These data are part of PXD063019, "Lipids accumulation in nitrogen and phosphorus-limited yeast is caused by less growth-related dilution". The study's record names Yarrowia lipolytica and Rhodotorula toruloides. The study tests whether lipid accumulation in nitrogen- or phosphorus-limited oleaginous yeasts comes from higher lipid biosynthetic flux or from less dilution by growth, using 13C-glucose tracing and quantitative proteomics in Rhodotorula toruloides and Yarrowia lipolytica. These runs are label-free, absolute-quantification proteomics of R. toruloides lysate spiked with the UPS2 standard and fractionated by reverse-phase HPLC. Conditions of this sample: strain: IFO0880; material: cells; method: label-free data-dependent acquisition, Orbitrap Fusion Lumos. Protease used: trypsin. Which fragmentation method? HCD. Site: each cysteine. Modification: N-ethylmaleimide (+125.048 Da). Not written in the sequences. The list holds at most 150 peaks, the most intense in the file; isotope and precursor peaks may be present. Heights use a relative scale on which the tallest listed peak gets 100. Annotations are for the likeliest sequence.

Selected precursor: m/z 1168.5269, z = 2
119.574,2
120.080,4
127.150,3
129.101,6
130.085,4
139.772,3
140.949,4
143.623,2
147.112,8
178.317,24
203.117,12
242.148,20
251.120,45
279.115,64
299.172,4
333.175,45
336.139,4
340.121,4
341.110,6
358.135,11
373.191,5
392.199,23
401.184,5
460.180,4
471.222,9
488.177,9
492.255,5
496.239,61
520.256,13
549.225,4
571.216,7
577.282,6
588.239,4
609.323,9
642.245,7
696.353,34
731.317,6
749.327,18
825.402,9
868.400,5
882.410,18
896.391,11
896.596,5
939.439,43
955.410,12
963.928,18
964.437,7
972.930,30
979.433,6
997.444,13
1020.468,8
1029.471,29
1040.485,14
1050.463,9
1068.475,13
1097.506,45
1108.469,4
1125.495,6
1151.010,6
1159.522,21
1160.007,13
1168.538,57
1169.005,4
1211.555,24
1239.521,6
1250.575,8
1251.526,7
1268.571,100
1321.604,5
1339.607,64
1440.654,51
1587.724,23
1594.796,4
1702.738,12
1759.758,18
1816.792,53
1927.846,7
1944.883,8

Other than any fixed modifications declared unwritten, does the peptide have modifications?
Modifications to report: none.

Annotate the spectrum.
[(1268.57, "y13"), (1339.61, "y14"), (279.12, "b2"), (496.24, "y4"), (1816.79, "y19"), (1440.65, "y15"), (1097.51, "y11"), (251.12, "a2"), (333.18, "y3"), (939.44, "y9"), (696.35, "y6"), (972.93, "y20++"), (1029.47, "y21++"), (1211.56, "y12"), (1587.72, "y16"), (392.20, "b3"), (1159.52, "parent-H2O++"), (242.15, "int(IQ)"), (749.33, "b7"), (963.93, "y20-H2O++"), (1759.76, "y18"), (882.41, "y8"), (1040.49, "y10"), (520.26, "b4"), (1068.48, "b10"), (1160.01, "parent-NH3++"), (997.44, "b9"), (1702.74, "y17"), (896.39, "b8"), (358.14, "int(QGGD)"), (609.32, "y5"), (1050.46, "b10-H2O"), (825.40, "y7"), (147.11, "y1"), (1020.47, "y21-H2O++"), (964.44, "y20-H2O++ isotope"), (1125.50, "b11"), (577.28, "b5"), (979.43, "b9-H2O"), (129.10, "y1-H2O"), (731.32, "b7-H2O"), (1321.60, "y14-H2O"), (868.40, "a8"), (373.19, "int(MIQ)"), (1108.47, "b11-NH3"), (120.08, "immonium F"), (130.09, "y1-NH3"), (299.17, "int(IQG)")]

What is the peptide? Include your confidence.
FMIQGGDFTAGNGTGGESIYGEK
Est. probability: 0.99

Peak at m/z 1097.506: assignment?
m/z 1097.506 is due to y11, that is, the last 11 residues (GTGGESIYGEK), charge 1+.

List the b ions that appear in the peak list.
b2, b3, b4, b5, b7, b8, b9, b10 and b11.

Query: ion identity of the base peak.
What appears at m/z 1268.571 is y13, namely the last 13 residues (GNGTGGESIYGEK), charge 1+.